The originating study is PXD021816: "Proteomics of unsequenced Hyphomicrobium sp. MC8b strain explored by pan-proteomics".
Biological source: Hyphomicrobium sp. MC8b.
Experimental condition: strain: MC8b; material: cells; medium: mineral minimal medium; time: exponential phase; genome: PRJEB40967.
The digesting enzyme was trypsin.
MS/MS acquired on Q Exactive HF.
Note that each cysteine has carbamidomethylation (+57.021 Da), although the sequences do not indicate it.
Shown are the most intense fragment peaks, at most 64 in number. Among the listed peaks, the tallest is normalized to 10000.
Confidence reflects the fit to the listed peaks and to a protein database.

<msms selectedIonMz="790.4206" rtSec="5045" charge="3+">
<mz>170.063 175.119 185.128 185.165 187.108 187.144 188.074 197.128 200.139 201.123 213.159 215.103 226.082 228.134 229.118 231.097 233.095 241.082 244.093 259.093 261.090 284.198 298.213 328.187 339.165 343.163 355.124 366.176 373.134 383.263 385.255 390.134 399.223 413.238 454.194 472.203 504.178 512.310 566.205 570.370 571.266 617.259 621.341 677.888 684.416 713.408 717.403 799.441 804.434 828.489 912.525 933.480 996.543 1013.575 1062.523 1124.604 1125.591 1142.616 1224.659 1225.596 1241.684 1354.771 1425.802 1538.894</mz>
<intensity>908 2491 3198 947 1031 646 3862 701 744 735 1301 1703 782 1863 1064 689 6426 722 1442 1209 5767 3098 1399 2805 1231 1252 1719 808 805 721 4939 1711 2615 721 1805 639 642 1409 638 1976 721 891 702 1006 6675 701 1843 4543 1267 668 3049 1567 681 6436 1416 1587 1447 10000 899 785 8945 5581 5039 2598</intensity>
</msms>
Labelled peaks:
y1	175.119
int. LA	185.128
int. VL-28	185.165
int. DV-28	187.108
int. NL-28	200.139
int. LD-28	201.123
int. VL	213.159
int. DV	215.103
int. EN-18	226.082
int. NL	228.134
int. LD	229.118
int. ET	231.097
a2	233.095
int. EE-18	241.082
int. EN	244.093
int. EE	259.093
b2	261.090
int. VLA	284.198
int. LAL	298.213
int. LDV	328.187
int. NLD	343.163
int. EEN-18	355.124
int. EEN	373.134
y3	385.255
b3	390.134
int. DVLA	399.223
int. ALVE	413.238
int. ENLD	472.203
b4	504.178
y5	570.370
b5	617.259
y11^2+	621.341
y12^2+	677.888
y6	684.416
y13^2+	713.408
y7	799.441
y8	912.525
y9-17	996.543
y9	1013.575
y10-18	1124.604
y10-17	1125.591
y10	1142.616
y11-17	1224.659
y11	1241.684
y12	1354.771
y13	1425.802
y14	1538.894
Ranking:
1. MEENLDVLALVETIDNGKPIR [0.99]
PTMs: none | Elemental formula: C102H173N27O35S | Cleavages seen: 16 of 20 | From protein: Aldehyde dehydrogenase (HYPDE_34548, N0BDM3) | Position in protein: 91-111